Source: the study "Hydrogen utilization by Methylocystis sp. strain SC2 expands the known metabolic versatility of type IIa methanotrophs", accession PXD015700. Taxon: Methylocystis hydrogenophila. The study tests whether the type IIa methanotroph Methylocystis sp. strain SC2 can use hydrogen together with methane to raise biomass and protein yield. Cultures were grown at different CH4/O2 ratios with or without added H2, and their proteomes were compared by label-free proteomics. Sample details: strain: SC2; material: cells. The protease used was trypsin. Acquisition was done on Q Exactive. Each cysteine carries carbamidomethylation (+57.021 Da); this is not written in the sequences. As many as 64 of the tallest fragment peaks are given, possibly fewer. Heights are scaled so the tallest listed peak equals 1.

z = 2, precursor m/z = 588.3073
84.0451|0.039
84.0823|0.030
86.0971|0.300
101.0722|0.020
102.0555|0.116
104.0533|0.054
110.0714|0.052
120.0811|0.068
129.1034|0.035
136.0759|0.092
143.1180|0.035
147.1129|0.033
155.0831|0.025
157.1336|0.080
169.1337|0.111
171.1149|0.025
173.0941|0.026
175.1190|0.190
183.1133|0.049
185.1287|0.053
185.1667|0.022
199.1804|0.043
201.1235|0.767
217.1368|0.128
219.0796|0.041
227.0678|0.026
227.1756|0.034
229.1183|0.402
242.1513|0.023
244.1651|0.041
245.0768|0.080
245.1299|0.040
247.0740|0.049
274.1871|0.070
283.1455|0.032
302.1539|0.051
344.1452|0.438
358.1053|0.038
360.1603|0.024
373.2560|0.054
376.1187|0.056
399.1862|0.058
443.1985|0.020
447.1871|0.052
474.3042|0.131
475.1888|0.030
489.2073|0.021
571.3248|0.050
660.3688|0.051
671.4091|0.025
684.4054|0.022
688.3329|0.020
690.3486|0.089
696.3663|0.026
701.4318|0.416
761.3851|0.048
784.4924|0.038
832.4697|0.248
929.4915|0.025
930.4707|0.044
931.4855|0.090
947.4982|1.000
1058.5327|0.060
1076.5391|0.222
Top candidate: VEDMINTVVR (confidence 0.50) / VEDMLNTVVR (confidence 0.50)
Observed mass: 1174.600 Da
Fragment assignments, assuming the first: 947.50 [y8+]; 201.12 [a2+]; 344.15 [b3+]; 701.43 [y6+]; 229.12 [b2+]; 86.10 [imm. L/I]; 832.47 [y7+]; 1076.54 [y9+]; 175.12 [y1+]; 474.30 [y4+]; 102.06 [imm. E]; 245.08 [internal ED]; 274.19 [y2+]; 1058.53 [y9-H2O+]; 376.12 [internal EDM]; 104.05 [imm. M]; 373.26 [y3+]; 571.32 [y5-NH3+]; 247.07 [internal DM]; 930.47 [y8-NH3+]; 219.08 [internal DM-CO]; 84.05 [imm. E-H2O]; 358.11 [internal EDM-H2O]; 475.19 [b4+]; 227.07 [internal ED-H2O]; 929.49 [y8-H2O+]; 360.16 [internal DMI]; 684.41 [y6-NH3+]
Looks chimeric with: LMGLAPYGEPK, 2+, precursor 588.31. Ions: 147.11 [y1+]; 244.17 [y2+]; 245.13 [b2+]; 302.15 [b3+]; 690.35 [y6+]; 761.39 [y7+]; 931.49 [y9+]